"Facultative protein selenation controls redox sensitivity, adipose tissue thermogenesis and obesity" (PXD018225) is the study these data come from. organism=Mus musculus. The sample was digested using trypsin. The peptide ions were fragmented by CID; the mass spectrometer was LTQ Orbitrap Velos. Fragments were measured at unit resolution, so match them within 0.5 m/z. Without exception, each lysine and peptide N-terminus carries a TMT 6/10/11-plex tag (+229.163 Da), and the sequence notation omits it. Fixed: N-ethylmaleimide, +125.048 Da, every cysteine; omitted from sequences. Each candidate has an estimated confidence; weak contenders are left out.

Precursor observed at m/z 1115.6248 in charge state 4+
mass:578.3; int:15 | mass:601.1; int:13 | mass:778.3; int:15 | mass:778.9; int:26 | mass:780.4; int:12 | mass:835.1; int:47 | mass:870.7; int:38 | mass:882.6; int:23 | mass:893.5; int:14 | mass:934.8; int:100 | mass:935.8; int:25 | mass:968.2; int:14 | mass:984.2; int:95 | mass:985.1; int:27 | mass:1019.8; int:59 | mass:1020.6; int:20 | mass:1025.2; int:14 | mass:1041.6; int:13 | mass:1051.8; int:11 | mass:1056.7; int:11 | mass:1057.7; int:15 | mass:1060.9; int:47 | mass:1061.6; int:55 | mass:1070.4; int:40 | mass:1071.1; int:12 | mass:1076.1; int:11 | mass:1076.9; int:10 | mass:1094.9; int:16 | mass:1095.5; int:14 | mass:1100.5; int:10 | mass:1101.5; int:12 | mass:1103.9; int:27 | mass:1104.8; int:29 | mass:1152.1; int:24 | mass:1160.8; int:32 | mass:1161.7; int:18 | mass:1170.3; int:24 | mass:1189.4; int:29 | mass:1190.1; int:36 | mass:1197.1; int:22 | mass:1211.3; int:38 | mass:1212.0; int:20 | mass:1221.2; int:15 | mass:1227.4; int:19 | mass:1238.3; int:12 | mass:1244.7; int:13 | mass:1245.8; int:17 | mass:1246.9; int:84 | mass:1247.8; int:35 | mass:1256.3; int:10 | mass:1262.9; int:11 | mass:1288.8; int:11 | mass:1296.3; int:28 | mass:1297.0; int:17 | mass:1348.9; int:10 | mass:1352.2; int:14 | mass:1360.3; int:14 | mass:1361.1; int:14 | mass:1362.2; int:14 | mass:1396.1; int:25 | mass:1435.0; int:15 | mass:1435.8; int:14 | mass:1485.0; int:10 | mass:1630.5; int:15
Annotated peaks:
578.3	y3 +AMK
780.4	y5 +SD
893.5	y6 +I
968.2	y14²⁺
1025.2	y15²⁺ +N
1060.9	y16²⁺ +A
1160.8	y18²⁺ +IS
1211.3	y19²⁺ +T
1246.9	y20²⁺ +A
1296.3	y21²⁺ +V
1360.3	y22²⁺ +Q
1396.1	y23²⁺ +A
601.1	b7²⁺
835.1	b11²⁺
870.7	b12²⁺ +A
934.8	b13²⁺ +Q
984.2	b14²⁺ +V
1019.8	b15²⁺ +A
1070.4	b16²⁺ +T
1170.3	b18²⁺ +IS
1262.9	b20²⁺ +AN
1348.9	b22²⁺ +GD
1227.4	b29³⁺
1256.3	b30³⁺ +S
Leading candidate: QSKPVTTPEEIAQVATISANGDKDIGNIISDAMK via the M+1 peak
Confidence in the match: more likely than not